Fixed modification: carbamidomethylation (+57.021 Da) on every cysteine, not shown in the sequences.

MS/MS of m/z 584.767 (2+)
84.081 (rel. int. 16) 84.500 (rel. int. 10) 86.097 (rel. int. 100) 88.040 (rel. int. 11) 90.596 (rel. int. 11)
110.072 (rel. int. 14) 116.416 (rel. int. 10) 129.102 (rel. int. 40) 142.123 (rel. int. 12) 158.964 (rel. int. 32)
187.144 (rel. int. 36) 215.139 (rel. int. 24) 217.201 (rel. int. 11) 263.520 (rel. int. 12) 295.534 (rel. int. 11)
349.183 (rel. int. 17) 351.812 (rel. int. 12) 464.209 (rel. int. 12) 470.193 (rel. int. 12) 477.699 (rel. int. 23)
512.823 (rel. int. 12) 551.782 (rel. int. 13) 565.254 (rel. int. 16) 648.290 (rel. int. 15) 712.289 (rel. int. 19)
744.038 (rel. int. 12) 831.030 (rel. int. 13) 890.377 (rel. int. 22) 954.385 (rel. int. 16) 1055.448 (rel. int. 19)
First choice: ITNQM[+15.9949]TDSSR (0.99)
PTMs: oxidation on M5; Molecular formula: C44H77N15O20S; Theoretical neutral mass: 1167.5190 Da; Share of listed intensity explained: 53%; Bonds covered: 6 of 9; Protein: Disheveled-associated activator of morphogenesis 1 (DAAM1, Q9Y4D1); Location: 1060-1069; Measured neutral mass: 1167.519 Da
Peak annotations:
86.097 immonium L/I
88.040 immonium D
187.144 a2
215.139 b2
349.183 y3
464.209 y4
477.699 y8 2+
565.254 y5
648.290 y6-CH4SO
712.289 y6
954.385 y8
1055.448 y9

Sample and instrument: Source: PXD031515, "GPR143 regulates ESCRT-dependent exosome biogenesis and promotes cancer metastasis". Organism of origin: Homo sapiens. The instrument used was Q Exactive.